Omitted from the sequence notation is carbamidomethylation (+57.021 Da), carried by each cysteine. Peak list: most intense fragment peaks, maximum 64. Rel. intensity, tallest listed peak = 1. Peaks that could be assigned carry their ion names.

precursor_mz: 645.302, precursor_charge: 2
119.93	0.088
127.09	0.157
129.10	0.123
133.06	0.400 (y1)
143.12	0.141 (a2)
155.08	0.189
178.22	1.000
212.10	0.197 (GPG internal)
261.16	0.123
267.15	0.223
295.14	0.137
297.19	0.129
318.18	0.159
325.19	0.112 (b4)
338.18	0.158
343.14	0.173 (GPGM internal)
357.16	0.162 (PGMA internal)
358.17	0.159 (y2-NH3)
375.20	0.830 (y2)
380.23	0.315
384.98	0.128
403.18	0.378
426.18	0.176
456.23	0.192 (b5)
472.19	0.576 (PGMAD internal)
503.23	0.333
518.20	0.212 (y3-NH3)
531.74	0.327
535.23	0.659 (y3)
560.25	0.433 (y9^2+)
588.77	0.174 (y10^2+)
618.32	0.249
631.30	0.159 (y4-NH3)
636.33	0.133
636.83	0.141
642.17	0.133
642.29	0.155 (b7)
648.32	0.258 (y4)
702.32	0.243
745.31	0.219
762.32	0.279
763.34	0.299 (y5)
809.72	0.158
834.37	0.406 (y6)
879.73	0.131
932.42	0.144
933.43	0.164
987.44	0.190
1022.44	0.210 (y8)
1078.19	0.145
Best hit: LGPGMADICK[+114.0429]N
Confidence in the match: 0.99
Close rivals: n/a
Modifications: a diglycine remnant of ubiquitin on K10; Chemical formula: C52H88N16O18S2; Intensity explained: 48%; Cleavages seen: 10 of 10; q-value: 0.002; Protein: Prosaposin (PSAP, P07602); Species: Homo sapiens

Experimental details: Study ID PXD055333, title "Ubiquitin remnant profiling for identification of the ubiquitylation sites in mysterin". The sample was obtained from Homo sapiens. Conditions of this sample: strain: HEK293T; material: cells; genotype: mysterin RING finger and ATPase mutant (H4014N/K2426A/K2775A) overexpression; extract: K-ε-GG ubiquitin remnant peptide enrichment. Protease used: trypsin. Fragmentation: HCD; instrument: Orbitrap Fusion Lumos.